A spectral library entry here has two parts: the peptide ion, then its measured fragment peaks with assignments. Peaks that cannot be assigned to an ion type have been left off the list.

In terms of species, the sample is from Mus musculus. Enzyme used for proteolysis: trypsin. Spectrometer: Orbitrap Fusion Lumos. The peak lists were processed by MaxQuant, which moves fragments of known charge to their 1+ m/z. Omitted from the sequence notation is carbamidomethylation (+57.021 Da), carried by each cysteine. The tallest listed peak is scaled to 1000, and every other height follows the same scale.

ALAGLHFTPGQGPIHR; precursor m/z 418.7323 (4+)
110.071 -- 76 Imm-H
120.081 -- 138 Imm-F
127.086 -- 23 int PG-CO
155.081 -- 45 int PG
157.133 -- 593 a2
175.119 -- 139 y1
185.128 -- 184 b2
283.139 -- 47 int PGQ
285.134 -- 20 int HF
312.177 -- 119 y2
340.161 -- 16 int PGQG
345.687 -- 94 y6-NH3++
379.208 -- 59 int AGLH
425.261 -- 112 y3
522.313 -- 562 y4
534.294 -- 17 y15+++
579.335 -- 1000 y5
690.366 -- 58 y6-NH3
707.394 -- 35 y6
747.389 -- 58 y7-NH3
764.416 -- 153 y7
844.439 -- 98 y8-NH3
861.467 -- 318 y8
962.516 -- 25 y9
1246.641 -- 168 y11
1416.747 -- 63 y13
1470.767 -- 200 y14-NH3
1487.786 -- 425 y14
Confidence: secure, 99%

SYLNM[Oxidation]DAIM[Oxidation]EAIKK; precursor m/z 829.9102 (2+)
129.102 -- 229 y1-H2O
147.112 -- 54 y1
223.107 -- 336 a2
251.102 -- 467 b2
275.207 -- 232 y2
364.185 -- 131 b3
591.298 -- 77 y10++
625.263 -- 44 b5
735.405 -- 153 y6
786.399 -- 40 y13++
848.489 -- 182 y7
919.528 -- 212 y8
970.553 -- 63 y9-CH4SO
1034.551 -- 410 y9
1117.589 -- 139 y10-CH4SO
1181.585 -- 178 y10
1231.630 -- 231 y11-CH4SO
1295.627 -- 1000 y11
1344.716 -- 505 y12-CH4SO
1384.600 -- 40 b12
1408.715 -- 741 y12
Confidence: secure, 99%

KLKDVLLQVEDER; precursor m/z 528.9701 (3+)
304.160 -- 283 y2
349.233 -- 127 b6++
419.187 -- 90 y3
461.292 -- 90 b8-NH3++
548.230 -- 601 y4
584.376 -- 133 b5
647.299 -- 1000 y5
697.460 -- 554 b6
757.343 -- 67 y6-H2O
758.328 -- 217 y6-NH3
775.357 -- 778 y6
810.545 -- 378 b7
888.441 -- 175 y7
938.598 -- 53 b8
1584.896 -- 766 parent
Confidence: secure, 99%